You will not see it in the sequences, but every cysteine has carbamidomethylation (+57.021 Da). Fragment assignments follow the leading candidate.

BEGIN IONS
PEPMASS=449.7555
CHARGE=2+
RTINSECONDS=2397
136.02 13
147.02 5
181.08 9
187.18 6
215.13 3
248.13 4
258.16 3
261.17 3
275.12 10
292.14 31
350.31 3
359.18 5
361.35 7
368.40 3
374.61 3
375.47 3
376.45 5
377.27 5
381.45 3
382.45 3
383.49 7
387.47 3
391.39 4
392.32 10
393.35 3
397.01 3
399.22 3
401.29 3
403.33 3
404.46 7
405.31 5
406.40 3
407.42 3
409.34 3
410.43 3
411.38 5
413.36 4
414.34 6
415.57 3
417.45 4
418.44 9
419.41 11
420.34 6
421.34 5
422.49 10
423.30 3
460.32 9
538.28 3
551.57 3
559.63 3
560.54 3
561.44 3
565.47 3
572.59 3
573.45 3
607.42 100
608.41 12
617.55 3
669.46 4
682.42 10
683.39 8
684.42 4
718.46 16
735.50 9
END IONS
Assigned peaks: 248.13 (y(2) +TK) | 361.35 (y(3) +I) | 460.32 (y(4) +V) | 607.42 (y(5) +F) | 735.50 (y(6) +Q) | 292.14 (b(2) +YQ) | 538.28 (b(4) +FV) | 718.46 (y(6)-NH3) | 275.12 (b(2)-NH3) | 608.41 (y(5) iso1)
Hits:
1. YQFVITK (confidence 99%)
Calculated monoisotopic mass: 897.4960 Da
Precursor error: +0.5 ppm
Share of listed intensity explained: 44%
Cleavages seen: 5 of 6
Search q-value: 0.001
Measured neutral mass: 897.496 Da
Cleavage: one end was not made by the enzyme
Order not fixed by the main ion series: T6-K7

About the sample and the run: Stool protein extracted with SDS/urea buffer; day 0 light sample spiked 1:1 into each 15N-labelled sample; in-solution trypsin digestion; LC-MS/MS on LTQ Orbitrap Elite. Sample conditions: organism: Mus musculus gut microbiota; material: stool; treatment: 15N-labelled diet; mixture: labelled sample plus unlabelled day 0 reference. Proteins were proteolysed with trypsin. Acquisition details: instrument LTQ Orbitrap Elite, fragmentation CID. Fragment tolerance: 0.5 m/z.